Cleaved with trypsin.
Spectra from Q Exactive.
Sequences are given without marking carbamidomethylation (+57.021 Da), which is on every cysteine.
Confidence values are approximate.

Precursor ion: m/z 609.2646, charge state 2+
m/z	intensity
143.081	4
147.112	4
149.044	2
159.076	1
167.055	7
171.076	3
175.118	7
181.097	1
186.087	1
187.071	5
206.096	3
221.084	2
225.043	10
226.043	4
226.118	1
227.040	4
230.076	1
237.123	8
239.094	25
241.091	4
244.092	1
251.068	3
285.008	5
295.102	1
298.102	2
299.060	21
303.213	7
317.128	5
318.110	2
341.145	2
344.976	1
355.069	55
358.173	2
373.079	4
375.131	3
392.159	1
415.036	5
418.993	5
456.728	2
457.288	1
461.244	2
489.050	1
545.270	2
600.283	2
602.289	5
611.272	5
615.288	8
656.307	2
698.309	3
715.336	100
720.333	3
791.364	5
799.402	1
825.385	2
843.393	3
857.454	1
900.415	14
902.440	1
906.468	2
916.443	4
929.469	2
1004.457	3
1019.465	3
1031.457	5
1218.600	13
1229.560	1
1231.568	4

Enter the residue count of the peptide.
Residue count: 12.

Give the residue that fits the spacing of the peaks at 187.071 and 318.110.
Delta = 131.039; match: methionine (M) (residue mass 131.040).

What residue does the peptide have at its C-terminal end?
Residue: arginine (R).

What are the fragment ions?
175.118 y1 +R
545.270 y5
602.289 y6 +G
715.336 y7 +P[+15.9949]
358.173 y7++
843.393 y8 +Q
900.415 y9 +G
1031.457 y10 +M
187.071 b2 +GE
318.110 b3 +M
375.131 b4 +G
698.309 y7-NH3
825.385 y8-H2O
159.076 a2
317.128 MGQ internal

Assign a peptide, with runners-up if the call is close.
GEMGQP[+15.9949]GPSGER
Probability: 90%

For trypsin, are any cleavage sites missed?
No, none.

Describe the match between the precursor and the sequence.
Calc. m/z 609.2644, error +0.3 ppm.

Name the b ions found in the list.
b2, b3 and b4.

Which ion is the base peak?
At m/z 715.336 the ion is y7, which denotes the last 7 residues (PGPSGER), charge 1+.